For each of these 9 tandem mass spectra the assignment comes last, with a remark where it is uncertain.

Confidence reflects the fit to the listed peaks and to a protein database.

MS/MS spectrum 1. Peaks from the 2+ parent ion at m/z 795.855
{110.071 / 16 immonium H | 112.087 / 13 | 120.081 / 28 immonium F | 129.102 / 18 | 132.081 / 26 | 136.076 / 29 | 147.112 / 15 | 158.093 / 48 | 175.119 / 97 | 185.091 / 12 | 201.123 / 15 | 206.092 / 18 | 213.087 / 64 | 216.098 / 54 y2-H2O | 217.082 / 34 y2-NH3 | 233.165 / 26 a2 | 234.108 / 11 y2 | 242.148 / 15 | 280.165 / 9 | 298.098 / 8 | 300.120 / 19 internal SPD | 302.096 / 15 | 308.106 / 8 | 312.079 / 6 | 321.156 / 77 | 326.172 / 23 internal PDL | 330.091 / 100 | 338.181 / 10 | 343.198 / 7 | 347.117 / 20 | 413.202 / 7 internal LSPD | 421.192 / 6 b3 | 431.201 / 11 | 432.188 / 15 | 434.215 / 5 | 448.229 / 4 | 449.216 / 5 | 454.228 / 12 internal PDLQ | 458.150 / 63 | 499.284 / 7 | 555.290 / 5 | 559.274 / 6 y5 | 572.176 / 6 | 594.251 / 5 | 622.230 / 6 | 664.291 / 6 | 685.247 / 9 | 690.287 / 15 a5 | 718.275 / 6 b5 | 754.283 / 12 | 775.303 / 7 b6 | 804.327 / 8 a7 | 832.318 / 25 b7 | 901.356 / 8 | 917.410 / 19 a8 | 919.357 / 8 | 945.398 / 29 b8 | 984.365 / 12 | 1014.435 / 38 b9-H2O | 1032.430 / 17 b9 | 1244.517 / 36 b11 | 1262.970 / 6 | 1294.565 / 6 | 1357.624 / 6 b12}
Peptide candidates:
#1 IFC(cam)C(cam)HGGLSPDLQS, 99%
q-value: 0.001; Measured neutral mass: 1589.695 Da; Specificity: one end was not made by the enzyme

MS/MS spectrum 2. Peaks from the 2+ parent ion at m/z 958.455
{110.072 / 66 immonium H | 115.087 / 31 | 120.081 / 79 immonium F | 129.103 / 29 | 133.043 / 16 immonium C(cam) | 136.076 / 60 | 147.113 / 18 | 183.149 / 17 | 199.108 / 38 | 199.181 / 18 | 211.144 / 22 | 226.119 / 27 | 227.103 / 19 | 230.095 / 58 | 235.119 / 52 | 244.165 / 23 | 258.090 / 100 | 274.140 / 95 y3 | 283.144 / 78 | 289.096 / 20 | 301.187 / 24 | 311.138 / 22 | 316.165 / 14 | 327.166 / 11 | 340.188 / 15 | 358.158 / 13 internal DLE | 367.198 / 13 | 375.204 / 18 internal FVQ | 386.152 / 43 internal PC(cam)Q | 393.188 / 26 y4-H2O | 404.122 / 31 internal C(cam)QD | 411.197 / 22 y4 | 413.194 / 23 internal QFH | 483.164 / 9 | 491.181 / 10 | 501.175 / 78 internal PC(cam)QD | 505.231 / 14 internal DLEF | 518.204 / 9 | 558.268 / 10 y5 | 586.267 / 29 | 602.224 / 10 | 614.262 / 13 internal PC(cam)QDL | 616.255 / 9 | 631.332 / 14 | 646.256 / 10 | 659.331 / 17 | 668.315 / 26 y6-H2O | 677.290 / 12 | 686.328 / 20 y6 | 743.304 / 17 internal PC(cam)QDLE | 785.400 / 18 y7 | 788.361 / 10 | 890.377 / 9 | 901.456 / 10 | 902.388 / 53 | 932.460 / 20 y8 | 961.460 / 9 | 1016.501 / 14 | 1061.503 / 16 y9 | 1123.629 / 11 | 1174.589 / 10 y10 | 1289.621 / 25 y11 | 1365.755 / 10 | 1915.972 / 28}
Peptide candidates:
#1 AGLPC(cam)QDLEFVQFHPTG, 99%
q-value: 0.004; Source protein: Succinate dehydrogenase [ubiquinone] flavoprotein subunit, mitochondrial (Sdha, Q8K2B3); Measured neutral mass: 1914.895 Da; Specificity: one end was not made by the enzyme

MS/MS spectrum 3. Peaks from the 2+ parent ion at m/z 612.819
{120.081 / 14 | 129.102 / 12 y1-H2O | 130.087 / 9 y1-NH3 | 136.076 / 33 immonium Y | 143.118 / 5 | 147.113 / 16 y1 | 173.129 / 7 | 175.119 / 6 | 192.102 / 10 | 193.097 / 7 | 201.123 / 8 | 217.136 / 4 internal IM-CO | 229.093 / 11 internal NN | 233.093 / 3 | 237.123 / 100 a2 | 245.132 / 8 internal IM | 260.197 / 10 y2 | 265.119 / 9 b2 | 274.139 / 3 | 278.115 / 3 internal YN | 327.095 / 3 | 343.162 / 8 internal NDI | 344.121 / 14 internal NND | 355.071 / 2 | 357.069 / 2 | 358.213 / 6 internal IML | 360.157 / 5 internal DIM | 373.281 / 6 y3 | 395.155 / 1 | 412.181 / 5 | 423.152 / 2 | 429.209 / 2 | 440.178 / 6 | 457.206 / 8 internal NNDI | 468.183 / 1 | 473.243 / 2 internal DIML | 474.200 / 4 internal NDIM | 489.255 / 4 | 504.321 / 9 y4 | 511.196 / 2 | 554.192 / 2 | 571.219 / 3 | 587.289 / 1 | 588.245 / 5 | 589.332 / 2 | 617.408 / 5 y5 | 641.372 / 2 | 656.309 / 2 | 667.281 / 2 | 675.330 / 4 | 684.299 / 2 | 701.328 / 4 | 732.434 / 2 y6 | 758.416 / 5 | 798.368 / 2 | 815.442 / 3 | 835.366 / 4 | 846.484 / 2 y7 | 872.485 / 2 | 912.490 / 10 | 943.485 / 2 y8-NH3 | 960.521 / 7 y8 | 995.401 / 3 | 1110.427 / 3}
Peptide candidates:
#1 TYNNDIMLIK, 99%
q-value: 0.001; Source protein: trypsin (Prss3b, Q9CPN9); Measured neutral mass: 1223.623 Da; Specificity: one end was not made by the enzyme

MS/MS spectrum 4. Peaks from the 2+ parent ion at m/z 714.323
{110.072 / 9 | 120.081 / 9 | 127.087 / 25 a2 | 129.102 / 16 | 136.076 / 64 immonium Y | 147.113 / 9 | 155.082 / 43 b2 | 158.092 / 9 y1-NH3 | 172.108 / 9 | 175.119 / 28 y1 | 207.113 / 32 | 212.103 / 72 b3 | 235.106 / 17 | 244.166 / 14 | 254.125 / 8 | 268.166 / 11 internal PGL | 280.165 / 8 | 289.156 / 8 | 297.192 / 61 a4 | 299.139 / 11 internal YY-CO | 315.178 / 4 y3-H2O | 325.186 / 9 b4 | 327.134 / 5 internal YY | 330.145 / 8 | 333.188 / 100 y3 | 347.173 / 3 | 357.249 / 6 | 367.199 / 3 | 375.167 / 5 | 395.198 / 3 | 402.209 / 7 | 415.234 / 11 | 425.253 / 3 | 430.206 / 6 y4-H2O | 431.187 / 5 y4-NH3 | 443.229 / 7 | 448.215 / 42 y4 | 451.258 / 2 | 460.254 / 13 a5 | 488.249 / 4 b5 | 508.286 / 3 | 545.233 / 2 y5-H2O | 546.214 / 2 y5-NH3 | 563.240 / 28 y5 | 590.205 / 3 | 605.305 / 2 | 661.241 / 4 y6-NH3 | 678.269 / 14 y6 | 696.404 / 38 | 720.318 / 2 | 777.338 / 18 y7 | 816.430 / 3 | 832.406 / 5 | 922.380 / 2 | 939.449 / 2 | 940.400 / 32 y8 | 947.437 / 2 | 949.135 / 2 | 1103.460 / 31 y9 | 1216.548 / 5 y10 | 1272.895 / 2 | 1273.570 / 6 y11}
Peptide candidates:
#1 GPGLYYVDDN(deam)GTR, 99%
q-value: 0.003; Source protein: Proteasome subunit beta type-8 (Psmb8, P28063); Measured neutral mass: 1426.631 Da

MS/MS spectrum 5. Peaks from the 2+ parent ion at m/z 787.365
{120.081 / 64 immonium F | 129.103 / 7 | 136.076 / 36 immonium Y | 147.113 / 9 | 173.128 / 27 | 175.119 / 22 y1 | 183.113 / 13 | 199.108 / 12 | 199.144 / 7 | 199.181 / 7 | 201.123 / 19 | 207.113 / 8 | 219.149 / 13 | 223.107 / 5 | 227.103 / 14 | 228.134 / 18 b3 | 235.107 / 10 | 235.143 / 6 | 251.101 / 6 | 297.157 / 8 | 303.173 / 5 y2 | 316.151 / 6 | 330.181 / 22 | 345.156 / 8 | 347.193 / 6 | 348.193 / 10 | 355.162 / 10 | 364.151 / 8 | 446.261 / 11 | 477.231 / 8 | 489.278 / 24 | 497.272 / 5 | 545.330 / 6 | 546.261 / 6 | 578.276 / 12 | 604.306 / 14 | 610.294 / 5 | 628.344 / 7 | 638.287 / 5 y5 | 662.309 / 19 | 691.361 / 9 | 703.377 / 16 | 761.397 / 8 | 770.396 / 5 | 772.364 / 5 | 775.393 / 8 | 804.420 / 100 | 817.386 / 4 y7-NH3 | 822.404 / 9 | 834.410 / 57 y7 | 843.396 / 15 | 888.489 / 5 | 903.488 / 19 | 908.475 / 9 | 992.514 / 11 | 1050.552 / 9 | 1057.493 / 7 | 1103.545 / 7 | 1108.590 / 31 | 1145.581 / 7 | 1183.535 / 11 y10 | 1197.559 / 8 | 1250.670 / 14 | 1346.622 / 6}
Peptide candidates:
#1 GAVYSFDPVGS(fo)YQR, 35%
#2 another sequence or form, 65%
Measured neutral mass: 1572.715 Da

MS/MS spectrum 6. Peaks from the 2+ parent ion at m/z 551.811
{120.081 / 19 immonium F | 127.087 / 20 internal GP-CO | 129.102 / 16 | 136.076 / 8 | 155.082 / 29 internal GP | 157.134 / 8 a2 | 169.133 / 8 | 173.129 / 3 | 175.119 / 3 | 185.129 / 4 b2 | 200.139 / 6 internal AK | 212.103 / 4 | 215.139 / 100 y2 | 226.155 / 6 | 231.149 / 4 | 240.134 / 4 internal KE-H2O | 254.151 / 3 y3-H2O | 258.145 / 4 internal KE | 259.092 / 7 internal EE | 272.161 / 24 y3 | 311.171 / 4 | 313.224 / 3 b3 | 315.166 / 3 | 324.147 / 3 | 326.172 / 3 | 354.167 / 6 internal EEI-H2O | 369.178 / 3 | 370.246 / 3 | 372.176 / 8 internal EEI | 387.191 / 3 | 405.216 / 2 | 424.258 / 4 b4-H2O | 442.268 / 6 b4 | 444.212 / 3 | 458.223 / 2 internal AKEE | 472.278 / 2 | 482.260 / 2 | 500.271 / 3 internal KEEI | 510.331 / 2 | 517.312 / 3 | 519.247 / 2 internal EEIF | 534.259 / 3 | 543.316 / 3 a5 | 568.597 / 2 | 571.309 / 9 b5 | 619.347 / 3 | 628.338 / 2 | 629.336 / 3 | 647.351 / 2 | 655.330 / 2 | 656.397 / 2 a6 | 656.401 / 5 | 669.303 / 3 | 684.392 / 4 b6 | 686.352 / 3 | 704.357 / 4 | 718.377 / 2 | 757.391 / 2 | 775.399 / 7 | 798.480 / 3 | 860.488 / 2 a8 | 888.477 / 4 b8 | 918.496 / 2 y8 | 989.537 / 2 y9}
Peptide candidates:
#1 IAKEEIFGPV, 99%
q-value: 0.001; Measured neutral mass: 1101.607 Da; Specificity: one end was not made by the enzyme

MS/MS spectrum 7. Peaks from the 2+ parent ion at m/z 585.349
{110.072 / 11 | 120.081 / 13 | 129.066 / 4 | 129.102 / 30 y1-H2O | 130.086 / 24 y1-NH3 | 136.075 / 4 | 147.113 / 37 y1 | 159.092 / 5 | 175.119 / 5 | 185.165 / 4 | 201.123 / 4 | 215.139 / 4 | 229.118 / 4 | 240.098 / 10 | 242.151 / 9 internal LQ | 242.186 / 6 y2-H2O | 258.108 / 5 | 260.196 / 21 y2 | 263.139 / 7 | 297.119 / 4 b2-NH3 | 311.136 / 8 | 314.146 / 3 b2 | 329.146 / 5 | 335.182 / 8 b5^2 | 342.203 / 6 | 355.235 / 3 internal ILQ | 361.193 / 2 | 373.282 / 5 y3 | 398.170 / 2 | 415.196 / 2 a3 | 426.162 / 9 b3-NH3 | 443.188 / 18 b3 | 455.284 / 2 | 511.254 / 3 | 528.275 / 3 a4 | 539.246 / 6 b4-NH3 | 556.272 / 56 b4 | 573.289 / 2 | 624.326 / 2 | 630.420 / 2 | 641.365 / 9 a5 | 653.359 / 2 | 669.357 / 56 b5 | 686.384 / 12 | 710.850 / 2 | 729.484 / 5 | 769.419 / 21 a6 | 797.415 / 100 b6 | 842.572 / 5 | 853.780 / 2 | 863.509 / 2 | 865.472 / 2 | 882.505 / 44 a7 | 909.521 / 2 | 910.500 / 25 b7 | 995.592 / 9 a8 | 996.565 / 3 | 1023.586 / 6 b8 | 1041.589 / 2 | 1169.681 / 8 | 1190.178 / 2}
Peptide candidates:
#1 (fo)-REEILQILK, 80%
#2 another sequence or form, 20%
Measured neutral mass: 1168.683 Da

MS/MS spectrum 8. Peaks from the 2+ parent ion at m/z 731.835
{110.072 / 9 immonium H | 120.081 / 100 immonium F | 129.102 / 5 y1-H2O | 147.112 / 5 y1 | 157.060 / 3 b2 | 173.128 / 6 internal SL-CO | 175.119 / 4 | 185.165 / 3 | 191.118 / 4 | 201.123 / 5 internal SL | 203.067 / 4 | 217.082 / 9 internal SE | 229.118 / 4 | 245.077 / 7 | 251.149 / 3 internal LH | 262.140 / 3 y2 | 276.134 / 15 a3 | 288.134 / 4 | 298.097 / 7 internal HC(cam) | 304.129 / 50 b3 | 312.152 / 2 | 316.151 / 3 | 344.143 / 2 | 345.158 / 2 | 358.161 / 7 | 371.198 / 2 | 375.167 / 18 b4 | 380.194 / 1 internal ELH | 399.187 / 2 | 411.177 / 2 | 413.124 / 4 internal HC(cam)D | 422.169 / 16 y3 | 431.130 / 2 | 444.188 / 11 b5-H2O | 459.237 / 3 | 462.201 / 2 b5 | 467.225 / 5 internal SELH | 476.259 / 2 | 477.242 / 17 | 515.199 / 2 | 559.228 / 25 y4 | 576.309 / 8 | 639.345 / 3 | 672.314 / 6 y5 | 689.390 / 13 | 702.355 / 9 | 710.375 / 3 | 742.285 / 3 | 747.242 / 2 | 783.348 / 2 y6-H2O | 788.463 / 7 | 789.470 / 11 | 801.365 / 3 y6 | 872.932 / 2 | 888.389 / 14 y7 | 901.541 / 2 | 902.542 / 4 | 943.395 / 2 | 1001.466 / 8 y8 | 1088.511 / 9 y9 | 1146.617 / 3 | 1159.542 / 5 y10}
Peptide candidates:
#1 (fo)-GAFASLSELHC(cam)DK, 90%
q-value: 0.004; Measured neutral mass: 1461.655 Da

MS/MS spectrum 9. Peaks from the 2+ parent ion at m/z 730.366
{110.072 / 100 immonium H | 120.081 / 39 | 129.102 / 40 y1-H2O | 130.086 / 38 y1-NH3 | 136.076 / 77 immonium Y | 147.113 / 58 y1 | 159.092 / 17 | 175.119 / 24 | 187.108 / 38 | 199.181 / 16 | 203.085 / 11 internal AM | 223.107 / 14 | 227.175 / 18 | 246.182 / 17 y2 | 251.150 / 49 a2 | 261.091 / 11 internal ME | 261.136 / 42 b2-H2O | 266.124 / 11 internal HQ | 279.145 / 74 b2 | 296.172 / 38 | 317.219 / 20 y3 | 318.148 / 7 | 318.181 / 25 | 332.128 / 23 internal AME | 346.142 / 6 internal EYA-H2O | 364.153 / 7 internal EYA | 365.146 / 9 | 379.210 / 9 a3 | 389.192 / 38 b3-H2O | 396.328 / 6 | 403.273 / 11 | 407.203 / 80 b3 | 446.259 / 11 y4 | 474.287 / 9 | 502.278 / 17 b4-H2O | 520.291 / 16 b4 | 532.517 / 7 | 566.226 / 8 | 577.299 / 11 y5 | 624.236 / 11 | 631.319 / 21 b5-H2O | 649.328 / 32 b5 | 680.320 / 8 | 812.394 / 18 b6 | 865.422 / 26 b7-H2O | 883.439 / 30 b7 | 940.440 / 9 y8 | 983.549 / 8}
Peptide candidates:
#1 (fo)-IHQIEYAMEAVK, 85%
#2 another sequence or form, 15%
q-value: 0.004; Source protein: Proteasome subunit alpha type-1 (Psma1, Q9R1P4); Measured neutral mass: 1458.717 Da

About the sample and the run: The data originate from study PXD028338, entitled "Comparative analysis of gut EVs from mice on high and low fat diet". The analysed material came from Mus musculus. The study asks whether the gut senses metabolic changes and passes them to other tissues through extracellular vesicles. Small intestine-derived extracellular vesicles from mice fed a low-fat diet (healthy) or a high-fat diet (diet-induced prediabetes) were compared by label-free proteomics, with three mice per diet. The sample: material: small intestine-derived extracellular vesicles; treatment: high-fat diet; extract: ultracentrifugation and sucrose cushion EV pellet. Protein digestion was performed with trypsin. Acquisition was done on Q Exactive HF.